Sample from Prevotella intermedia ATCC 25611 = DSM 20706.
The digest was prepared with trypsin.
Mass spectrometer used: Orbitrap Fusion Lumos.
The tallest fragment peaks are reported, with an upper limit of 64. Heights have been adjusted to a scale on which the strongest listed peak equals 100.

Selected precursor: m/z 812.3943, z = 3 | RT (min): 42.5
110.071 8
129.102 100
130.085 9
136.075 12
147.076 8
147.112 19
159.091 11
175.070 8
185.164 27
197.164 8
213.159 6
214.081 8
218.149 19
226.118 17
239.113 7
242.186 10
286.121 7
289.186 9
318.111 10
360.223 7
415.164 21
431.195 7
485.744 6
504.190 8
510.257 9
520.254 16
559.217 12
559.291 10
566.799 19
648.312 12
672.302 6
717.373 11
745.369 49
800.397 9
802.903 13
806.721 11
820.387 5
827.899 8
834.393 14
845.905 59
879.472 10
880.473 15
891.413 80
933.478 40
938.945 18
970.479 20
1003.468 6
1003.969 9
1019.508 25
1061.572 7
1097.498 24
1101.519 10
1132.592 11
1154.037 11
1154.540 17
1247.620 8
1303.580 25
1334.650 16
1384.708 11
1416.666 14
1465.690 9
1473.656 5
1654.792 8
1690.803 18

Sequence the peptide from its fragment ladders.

Precursor m/z 812.3943 at 3+ works out to 2434.161 Da neutral mass.

y ladder from the C-terminus, baseline water + proton = 19.018:
y1 147.112: +128.094 = K
y2 218.149: +71.037 = A
y3 289.186: +71.037 = A
y4 360.223: +71.037 = A
y5 520.254: +160.031 = C(+57.02)
y6 648.312: +128.058 = Q
y7 834.393: +186.081 = W
y8 891.413: +57.020 = G
y9 1019.508: +128.095 = K
y10 1132.592: +113.084 = L/I
y11 1247.620: +115.028 = D
y12 1334.650: +87.030 = S
y13 1465.690: +131.040 = M
y15 1690.803: +225.113 = a gap, perhaps P + Q
Delta mass, final y ion to intact peptide (MH+): 744.37 = a gap, not read here

Here is the b series, read from the N-terminus and starting from a proton (1.007):
b2 242.186: +241.179 = a gap, perhaps K + L/I
b? 559.291: +317.105 = a gap, perhaps M + W
b? 745.369: +186.078 = W
b? 970.479: +225.110 = a gap, perhaps P + Q
b? 1101.519: +131.040 = M
b? 1303.580: +202.061 = a gap, perhaps A + M, or D + S
b? 1416.666: +113.086 = L/I

That gives <241.179><317.105>W<225.110>MSDLKGWQC[+57.0215]AAAK; these steps do not settle the rest. Read L as L or I.

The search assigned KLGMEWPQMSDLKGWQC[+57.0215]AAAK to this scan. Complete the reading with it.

241.179 Da is KL, whose residues add up to 241.179.
317.105 Da is GME, whose residues add up to 317.105.
225.110 Da is PQ, whose residues add up to 225.111.
The peptide's calculated mass is 2434.160 Da.

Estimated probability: 99%
Peak labels: 129.102: y1-H2O+, 891.413: y8+, 845.905: y15++, 745.369: b6+, 1303.580: b11+, 1019.508: y9+, 1097.498: y19++, 970.479: b8+, 147.112: y1+, 566.799: y10++, 218.149: y2+, 938.945: y16++, 1690.803: y15+, 1154.540: y20++ isotope, 226.118: int. PQ, 1334.650: y12+, 520.254: y5+, 834.393: y7+, 1416.666: b12+, 559.217: int. PQMSD, 648.312: y6+, 159.091: imm. W, 1132.592: y10+, 806.721: precursor-NH3+++, 1154.037: y20++, 717.373: a6+, 1101.519: b9+, 318.111: int. GME, 242.186: b2+, 559.291: b5+, 289.186: y3+, 1465.690: y13+, 1003.969: y17++ isotope, 130.085: y1-NH3+, 510.257: y9++, 504.190: int. GMEW, 1247.620: y11+, 360.223: y4+, 431.195: int. LGME, 485.744: b8++, 672.302: int. PQMSDL, 1003.468: y17++